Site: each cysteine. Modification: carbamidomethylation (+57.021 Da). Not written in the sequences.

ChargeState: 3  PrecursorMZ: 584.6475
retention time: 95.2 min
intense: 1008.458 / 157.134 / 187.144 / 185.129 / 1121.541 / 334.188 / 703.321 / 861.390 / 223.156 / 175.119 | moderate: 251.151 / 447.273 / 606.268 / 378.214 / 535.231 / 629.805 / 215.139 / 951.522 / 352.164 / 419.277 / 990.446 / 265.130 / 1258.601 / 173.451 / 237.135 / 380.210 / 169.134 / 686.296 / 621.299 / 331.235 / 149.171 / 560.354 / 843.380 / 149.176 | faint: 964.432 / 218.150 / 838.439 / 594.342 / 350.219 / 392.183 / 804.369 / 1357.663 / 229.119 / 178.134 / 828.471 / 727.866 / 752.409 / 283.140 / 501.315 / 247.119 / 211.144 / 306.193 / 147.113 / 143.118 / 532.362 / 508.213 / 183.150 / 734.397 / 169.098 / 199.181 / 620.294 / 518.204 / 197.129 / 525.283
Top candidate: AIIPVHIFGTPANMDR (99%)
Mods: none | Calculated monoisotopic mass: 1750.9189 Da | Matched intensity: 74% | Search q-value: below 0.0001 | Protein match: DegT/DnrJ/EryC1/StrS aminotransferase family protein (degT, D5RFH1) | Protein positions: 134-149 | Taxon: Fusobacterium nucleatum
Fragment annotation:
ion	m/z
a2	157.134
internal PA	169.098
internal PV-CO	169.134
y1	175.119
internal IP-CO	183.150
b2	185.129
internal PV	197.129
internal IP	211.144
internal HI-CO	223.156
internal VH	237.135
internal HI	251.151
internal PAN	283.140
internal PVH	334.188
internal VHI	350.219
y6 2+	352.164
internal IPVH	447.273
y4-NH3	518.204
y4	535.231
internal PVHIF	594.342
y5	606.268
y11 2+	629.805
y6-NH3	686.296
y6	703.321
y13 2+	727.866
y7	804.369
y8-H2O	843.380
y8	861.390
y9-H2O	990.446
y9	1008.458
y10	1121.541
y11	1258.601
y12	1357.663

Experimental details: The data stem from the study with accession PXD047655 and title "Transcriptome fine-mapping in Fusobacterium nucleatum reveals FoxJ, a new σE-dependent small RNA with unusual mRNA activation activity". Taxon: Fusobacterium nucleatum subsp. nucleatum ATCC 23726. The study maps transcript 5' and 3' ends in Fusobacterium nucleatum and characterises FoxJ, a sigma E-dependent small RNA. Proteomics compared cells overexpressing FoxJ from a plasmid with empty-plasmid controls, by analysis of an excised SDS gel band and by label-free total proteome analysis. The sample was digested using trypsin. Instrument used: Orbitrap Fusion. Fragmentation used: HCD.